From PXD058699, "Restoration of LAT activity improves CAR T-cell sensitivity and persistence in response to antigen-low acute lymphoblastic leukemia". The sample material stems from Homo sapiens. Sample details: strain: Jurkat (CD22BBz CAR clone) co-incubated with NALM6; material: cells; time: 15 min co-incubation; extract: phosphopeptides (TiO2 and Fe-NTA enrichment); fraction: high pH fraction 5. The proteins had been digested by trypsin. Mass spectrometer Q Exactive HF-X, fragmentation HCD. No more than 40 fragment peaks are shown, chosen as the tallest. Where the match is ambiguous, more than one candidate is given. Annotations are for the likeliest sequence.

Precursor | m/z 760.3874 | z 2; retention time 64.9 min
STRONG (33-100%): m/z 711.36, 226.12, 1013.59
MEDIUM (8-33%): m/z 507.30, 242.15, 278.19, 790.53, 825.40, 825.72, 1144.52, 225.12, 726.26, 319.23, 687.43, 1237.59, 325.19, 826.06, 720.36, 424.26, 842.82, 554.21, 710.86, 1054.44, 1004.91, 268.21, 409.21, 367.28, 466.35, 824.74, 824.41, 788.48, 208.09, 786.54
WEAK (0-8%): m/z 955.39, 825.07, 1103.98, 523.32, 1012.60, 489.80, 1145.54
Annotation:
* 319.23 = y3 +PAK(+4)
* 687.43 = y7
* 788.48 = y8 +T
* 1013.59 = y10 +PQ
* 507.30 = y10^2
* 409.21 = b4-H3PO4
Interpretation: LS(ph)PEPQTPSLAPAK(+4)
How sure: 0.75
Other possibilities: none of these (prob. 0.25)